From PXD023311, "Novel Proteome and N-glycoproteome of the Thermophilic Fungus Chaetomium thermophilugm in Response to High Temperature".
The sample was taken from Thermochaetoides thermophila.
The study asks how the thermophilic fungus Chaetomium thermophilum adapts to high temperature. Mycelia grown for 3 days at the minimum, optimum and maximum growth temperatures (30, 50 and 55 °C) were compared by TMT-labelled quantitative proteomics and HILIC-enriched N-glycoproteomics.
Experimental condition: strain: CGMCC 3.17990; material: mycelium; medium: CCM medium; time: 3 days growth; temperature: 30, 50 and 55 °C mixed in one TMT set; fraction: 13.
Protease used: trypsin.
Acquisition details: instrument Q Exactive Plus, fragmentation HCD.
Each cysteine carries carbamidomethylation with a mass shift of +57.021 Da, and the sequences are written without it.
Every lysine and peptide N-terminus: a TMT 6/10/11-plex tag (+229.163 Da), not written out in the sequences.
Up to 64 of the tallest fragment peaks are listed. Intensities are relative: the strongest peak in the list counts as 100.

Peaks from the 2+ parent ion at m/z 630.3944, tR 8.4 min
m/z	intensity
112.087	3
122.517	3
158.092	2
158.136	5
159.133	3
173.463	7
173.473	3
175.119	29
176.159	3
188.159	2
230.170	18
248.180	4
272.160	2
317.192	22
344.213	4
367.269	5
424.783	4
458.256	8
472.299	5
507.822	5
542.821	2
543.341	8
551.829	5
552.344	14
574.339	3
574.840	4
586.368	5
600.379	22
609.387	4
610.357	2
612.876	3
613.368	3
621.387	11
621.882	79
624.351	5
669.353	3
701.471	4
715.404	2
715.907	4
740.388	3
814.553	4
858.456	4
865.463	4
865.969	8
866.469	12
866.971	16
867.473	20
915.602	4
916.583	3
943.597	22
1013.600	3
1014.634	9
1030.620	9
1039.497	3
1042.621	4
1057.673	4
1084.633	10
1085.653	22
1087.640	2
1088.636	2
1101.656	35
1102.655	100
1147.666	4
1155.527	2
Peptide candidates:
1. NKIEAAR (98%)
Precursor error: -1.6 ppm | Cleavages seen: 6 of 6 | Protein: Putative heat shock protein (CTHT_0055270, G0SBY8) | Location: 376-382 | Species: Chaetomium thermophilum | Measured neutral mass: 1258.774 Da | Order not shown by the fragments: none
Peak annotations:
mz,ion
175.119,y1
317.192,y3
916.583,y6
344.213,b1
701.471,b2
814.553,b3
943.597,b4
472.299,b4^2+
1014.634,b5
507.822,b5^2+
543.341,b6^2+
158.092,y1-NH3
915.602,a4
621.387,parent-H2O^2+
621.882,parent-NH3^2+
112.087,Imm-R-NH3
230.170,whole tag